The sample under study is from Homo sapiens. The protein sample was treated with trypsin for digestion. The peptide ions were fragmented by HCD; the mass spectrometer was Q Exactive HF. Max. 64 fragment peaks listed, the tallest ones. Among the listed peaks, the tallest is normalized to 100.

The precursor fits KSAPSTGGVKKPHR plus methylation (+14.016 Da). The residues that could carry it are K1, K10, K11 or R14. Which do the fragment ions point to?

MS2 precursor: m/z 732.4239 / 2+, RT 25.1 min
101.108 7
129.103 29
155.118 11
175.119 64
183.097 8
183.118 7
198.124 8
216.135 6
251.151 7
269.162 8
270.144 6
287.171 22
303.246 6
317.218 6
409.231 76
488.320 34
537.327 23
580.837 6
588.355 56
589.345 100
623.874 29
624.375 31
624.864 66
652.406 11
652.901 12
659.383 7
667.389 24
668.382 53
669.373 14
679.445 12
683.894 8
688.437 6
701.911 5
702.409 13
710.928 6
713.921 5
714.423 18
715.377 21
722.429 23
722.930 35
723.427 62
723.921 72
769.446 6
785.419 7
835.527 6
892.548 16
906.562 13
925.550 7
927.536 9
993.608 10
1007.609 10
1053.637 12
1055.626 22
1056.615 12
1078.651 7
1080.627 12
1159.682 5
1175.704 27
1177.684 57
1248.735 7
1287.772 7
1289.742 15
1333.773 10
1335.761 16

The modified site is K10, giving KSAPSTGGVK(+14.02)KPHR. K10, not K11, is consistent with y(4) at 537.327 and b(10) at 927.536. Agreement with y(1) at 175.119, y(3) at 409.231 and y(4) at 537.327 is found for K10 but not for R14. The ions y(11)++ at 589.345, y(12)++ at 624.864 and y(11) at 1177.684 fit K10 and not K1.

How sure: 85%
Fragment ions: [(101.108, "a(1)"), (175.119, "y(1)"), (198.124, "b(2)-H2O"), (216.135, "b(2)"), (269.162, "b(3)-H2O"), (270.144, "b(3)-NH3"), (287.171, "b(3)"), (409.231, "y(3)"), (537.327, "y(4)"), (580.837, "y(11)-NH3++"), (589.345, "y(11)++"), (624.864, "y(12)++"), (659.383, "y(13)-H2O++"), (668.382, "y(13)++"), (679.445, "y(5)"), (723.427, "p-H2O++"), (723.921, "p-NH3++"), (785.419, "b(9)"), (835.527, "y(7)"), (892.548, "y(8)"), (927.536, "b(10)"), (993.608, "y(9)"), (1055.626, "b(11)"), (1080.627, "y(10)"), (1159.682, "y(11)-H2O"), (1177.684, "y(11)"), (1248.735, "y(12)"), (1289.742, "b(13)"), (1335.761, "y(13)")]